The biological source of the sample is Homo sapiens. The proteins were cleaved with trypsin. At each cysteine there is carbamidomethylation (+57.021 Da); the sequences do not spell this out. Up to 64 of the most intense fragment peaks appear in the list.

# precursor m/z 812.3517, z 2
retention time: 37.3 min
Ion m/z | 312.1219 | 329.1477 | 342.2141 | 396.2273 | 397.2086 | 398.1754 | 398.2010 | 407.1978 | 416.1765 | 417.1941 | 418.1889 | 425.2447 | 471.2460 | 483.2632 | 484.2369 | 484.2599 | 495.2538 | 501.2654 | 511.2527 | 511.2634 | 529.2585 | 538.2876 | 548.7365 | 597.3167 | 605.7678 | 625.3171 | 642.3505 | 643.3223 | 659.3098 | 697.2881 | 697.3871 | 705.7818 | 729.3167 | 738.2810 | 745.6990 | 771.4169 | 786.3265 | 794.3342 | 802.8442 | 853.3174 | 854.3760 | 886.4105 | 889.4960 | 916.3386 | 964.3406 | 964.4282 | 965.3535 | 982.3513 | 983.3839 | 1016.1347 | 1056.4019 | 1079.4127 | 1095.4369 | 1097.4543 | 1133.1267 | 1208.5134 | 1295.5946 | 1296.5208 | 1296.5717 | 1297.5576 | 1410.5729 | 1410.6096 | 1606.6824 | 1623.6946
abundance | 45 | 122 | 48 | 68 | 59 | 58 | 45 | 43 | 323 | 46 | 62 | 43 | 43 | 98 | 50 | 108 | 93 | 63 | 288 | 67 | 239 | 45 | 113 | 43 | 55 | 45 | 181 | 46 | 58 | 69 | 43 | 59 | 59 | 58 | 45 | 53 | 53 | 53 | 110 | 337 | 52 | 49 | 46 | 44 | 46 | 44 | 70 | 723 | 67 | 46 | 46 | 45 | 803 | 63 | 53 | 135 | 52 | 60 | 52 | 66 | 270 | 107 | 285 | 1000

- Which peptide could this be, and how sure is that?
  NVDSILEDY[Phospho]ANYK
ID confidence: strong
Close rivals: n/a

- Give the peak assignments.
  312.12: b3-NH3, 329.15: b3, 416.18: b4, 471.25: internal-ILED, 495.25: y4, 501.27: a5, 511.25: b5-H2O, 529.26: b5, 625.32: b6-NH3, 642.35: b6, 697.29: y11-NH3^2, 705.78: y11^2, 738.28: y5, 853.32: y6, 886.41: b8, 964.34: y7-H2O, 982.35: y7, 1095.44: y8, 1208.51: y9, 1296.52: b11-H2O, 1410.57: y11, 1623.69: precursor

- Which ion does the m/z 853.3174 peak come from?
  At m/z 853.3174 the ion is y6, which denotes the last 6 residues (DYANYK), charge 1+.

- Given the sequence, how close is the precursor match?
  Compared with the calculated m/z (812.3505), the error amounts to +1.4 ppm.